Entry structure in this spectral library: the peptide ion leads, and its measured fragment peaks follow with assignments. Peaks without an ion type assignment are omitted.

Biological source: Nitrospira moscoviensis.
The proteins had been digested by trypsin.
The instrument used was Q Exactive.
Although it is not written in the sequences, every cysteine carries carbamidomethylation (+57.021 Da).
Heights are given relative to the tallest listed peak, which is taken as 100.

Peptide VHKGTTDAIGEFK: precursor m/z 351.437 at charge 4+
129.102  100 y(1)-H2O
120.080  84 imm F
147.112  72 y(1)
294.180  70 y(2)
480.243  62 y(4)
130.086  47 y(1)-NH3
237.133  35 b(2)
110.071  29 imm H
370.187  18 b(7) 2+
405.708  17 b(8) 2+
606.333  14 b(6)-H2O
276.169  13 y(2)-H2O
405.213  12 y(3)-H2O
396.701  10 b(8)-H2O 2+
175.106  8 b(5) 3+
102.055  8 imm E
303.670  7 b(6)-H2O 2+
361.183  7 b(7)-H2O 2+
209.139  6 a(2)
Chance of being right: 0.99

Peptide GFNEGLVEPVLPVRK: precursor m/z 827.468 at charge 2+
808.533  100 y(7)
937.578  55 y(8)
499.335  55 y(4)
1036.644  42 y(9)
1206.738  32 y(11)
120.080  27 imm F
244.090  26 internal NE
319.140  22 b(3)
177.101  22 a(2)
129.101  19 y(1)-H2O
482.307  16 y(4)-NH3
205.095  14 b(2)
301.112  14 internal NEG
612.418  13 y(5)
601.256  12 b(6)-NH3
Chance of being right: 0.99

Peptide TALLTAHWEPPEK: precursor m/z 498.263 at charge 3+
145.096  100 a(2)
470.259  71 y(4)
173.091  45 b(2)
110.071  29 imm H
129.102  28 y(1)-H2O
147.112  23 y(1)
199.179  17 internal LL-CO
461.721  17 y(7) 2+
157.133  15 internal AL-CO
373.206  14 y(3)
130.086  14 y(1)-NH3
785.381  11 y(6)
185.128  10 internal AL
187.107  8 y(3) 2+
922.442  8 y(7)
227.174  7 internal LL
310.150  7 internal TAH
452.249  6 y(4)-H2O
258.144  6 y(2)-H2O
581.295  6 y(5)-H2O
604.307  6 y(10) 2+
547.766  5 y(9) 2+
423.233  5 internal LTAH
609.308  5 b(11) 2+
268.164  4 b(3)-H2O
1094.509  4 y(9)
599.296  4 y(5)
Chance of being right: 0.99

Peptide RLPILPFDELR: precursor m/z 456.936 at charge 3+
480.327  100 b(4)
452.331  75 a(4)
120.080  74 imm F
776.388  57 y(6)
565.415  38 a(5)
175.118  37 y(1)
288.201  36 y(2)
593.406  35 b(5)
417.243  33 y(3)
532.266  28 y(4)
270.191  18 b(2)
388.698  17 y(6) 2+
102.055  17 imm E
158.092  14 y(1)-NH3
489.193  12 internal PFDE
Chance of being right: 0.99

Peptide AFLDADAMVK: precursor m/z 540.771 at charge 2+
191.117  100 a(2)
120.080  94 imm F
86.096  49 imm L/I
219.111  39 b(2)
749.346  22 y(7)
862.427  16 y(8)
373.133  16 internal DADA
246.179  12 y(2)
634.319  11 y(6)
448.256  11 y(4)
147.112  11 y(1)
302.095  8 internal DAD
377.219  7 y(3)
129.102  6 y(1)-H2O
229.115  5 internal LD
130.086  5 y(1)-NH3
258.107  5 internal ADA
389.146  5 internal ADAM
318.110  4 internal DAM
84.081  4 imm K-NH3
563.280  3 y(5)
187.070  3 internal DA
203.084  3 internal AM
201.122  3 internal LD-CO
104.053  2 imm M
Chance of being right: 0.99

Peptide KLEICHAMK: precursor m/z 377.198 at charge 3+
86.097  100 imm L/I
84.081  88 imm K-NH3
129.102  83 y(1)-H2O
110.071  29 imm H
130.086  16 y(1)-NH3
147.112  13 y(1)
104.053  9 imm M
242.184  7 b(2)
84.044  6 imm E-H2O
371.235  5 b(3)
486.243  3 y(4)
Chance of being right: 0.90